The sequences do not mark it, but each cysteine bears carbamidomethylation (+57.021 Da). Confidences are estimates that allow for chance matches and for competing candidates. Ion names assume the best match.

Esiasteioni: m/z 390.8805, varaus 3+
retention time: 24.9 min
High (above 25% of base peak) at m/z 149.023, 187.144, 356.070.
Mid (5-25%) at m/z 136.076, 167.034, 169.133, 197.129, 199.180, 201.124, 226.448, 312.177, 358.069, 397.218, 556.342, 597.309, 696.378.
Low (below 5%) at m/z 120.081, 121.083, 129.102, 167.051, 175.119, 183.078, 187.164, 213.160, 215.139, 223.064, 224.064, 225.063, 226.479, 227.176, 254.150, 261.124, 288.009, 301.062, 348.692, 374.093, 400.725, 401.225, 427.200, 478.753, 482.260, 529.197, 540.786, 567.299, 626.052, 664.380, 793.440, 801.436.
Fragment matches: [(136.076, "imm. Y"), (175.119, "y1"), (187.144, "a2"), (197.129, "b2-H2O"), (215.139, "b2"), (254.150, "internal-PVG"), (312.177, "y2"), (348.692, "y6(2+)"), (397.218, "y7(2+)"), (427.200, "y3"), (478.753, "y8(2+)"), (482.260, "internal-PVGID"), (597.309, "y5"), (696.378, "y6")]
Putative IDs:
1. TLYPVGIDHR (prob. 99%)
Modifications: none | Formula: C53H83N15O15 | Mass error: +0.3 ppm | Order taken from the database: T1-L2, G6-I7

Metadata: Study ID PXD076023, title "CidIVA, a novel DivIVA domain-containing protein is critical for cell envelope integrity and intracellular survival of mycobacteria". Conditions of this sample: organism: Mycobacterium smegmatis; material: cell lysate immunoprecipitate; treatment: anti-FLAG pull-down; time: 12 h growth. For digestion, trypsin was used. The measurements used orbitrap as the mass spectrometer and HCD for fragmentation.